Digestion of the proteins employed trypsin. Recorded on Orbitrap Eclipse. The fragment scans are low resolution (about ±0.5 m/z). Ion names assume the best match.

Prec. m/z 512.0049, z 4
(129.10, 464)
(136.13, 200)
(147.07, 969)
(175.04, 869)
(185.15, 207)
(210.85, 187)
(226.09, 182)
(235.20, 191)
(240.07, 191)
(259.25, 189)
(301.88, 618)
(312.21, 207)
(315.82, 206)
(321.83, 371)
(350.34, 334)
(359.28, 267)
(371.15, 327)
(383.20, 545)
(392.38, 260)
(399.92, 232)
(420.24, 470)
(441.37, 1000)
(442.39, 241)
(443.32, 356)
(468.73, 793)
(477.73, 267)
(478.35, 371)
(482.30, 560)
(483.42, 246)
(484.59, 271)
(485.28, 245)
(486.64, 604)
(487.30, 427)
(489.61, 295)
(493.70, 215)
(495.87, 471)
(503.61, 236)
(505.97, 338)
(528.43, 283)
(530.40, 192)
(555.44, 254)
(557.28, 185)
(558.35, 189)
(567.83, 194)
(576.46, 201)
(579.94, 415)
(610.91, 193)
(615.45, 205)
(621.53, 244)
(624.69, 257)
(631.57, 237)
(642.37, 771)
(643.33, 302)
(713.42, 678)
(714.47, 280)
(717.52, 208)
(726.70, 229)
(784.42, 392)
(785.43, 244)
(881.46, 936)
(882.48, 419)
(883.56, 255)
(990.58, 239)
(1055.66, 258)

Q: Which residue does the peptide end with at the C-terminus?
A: Arginine (R)

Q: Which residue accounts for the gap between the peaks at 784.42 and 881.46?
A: Between the peaks lies a gap of 97.04, matching proline (P), for which the residue mass is 97.05.

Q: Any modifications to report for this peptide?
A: Yes, the peptide carries carbamidomethylation on C16.

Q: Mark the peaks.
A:
312.21	y2
383.20	y3
482.30	y4
642.37	y5
321.83	y5(2+)
713.42	y6
784.42	y7
881.46	y8
441.37	y8(2+)
1055.66	y10
528.43	y10(2+)
621.53	y12(2+)
726.70	y14(2+)
990.58	b10
495.87	b10(2+)
631.57	b13(2+)
717.52	y14-H2O(2+)
147.07	a2
175.04	b2 or y1
530.40	b11-H2O(2+) or y15(3+)
624.69	y18(3+) or b19(3+)
483.42	y4+i
643.33	y5+i
714.47	y6+i
785.43	y7+i
882.48	y8+i

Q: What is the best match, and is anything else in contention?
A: SSPQGHPLSVSSPAAC[Carbamidomethyl]VAHR (prob. 99%)

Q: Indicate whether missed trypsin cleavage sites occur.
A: The peptide contains none.